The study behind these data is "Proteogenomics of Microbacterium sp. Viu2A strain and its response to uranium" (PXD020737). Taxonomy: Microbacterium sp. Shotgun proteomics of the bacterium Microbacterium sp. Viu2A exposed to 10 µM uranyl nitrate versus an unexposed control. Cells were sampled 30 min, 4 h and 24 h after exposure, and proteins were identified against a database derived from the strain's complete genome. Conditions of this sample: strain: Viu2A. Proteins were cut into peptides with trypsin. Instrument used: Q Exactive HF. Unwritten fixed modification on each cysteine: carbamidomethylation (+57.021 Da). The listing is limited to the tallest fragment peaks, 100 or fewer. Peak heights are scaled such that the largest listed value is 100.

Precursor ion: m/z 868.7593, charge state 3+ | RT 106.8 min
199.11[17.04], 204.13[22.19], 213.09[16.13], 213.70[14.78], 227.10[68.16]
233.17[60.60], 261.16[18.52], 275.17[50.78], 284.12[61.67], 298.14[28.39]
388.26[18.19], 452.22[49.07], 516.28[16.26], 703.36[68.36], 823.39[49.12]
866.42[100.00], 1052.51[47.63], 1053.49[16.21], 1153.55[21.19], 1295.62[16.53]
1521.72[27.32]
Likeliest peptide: FLPDAPASVANPEAATWYGEEIAGK (confidence 0.90)
Modifications: none
Formula: C119H174N28O38
Backbone bonds with an ion: 10 of 24
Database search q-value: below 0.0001
Protein: Valine--tRNA ligase (valS, A0AAD3X5E4)
Precursor neutral mass: 2603.256 Da
Peaks accounted for: 866.42 [y8+]; 703.36 [y7+]; 227.10 [internal-PE]; 284.12 [internal-PDA]; 233.17 [a2+]; 275.17 [y3+]; 452.22 [internal-PDAPA]; 1052.51 [y9+]; 298.14 [internal-PEA]; 1521.72 [y14+]; 204.13 [y2+]; 1153.55 [y10+]; 261.16 [b2+]; 388.26 [y4+]; 199.11 [internal-PE-CO]; 1295.62 [y12+]; 213.09 [internal-PD]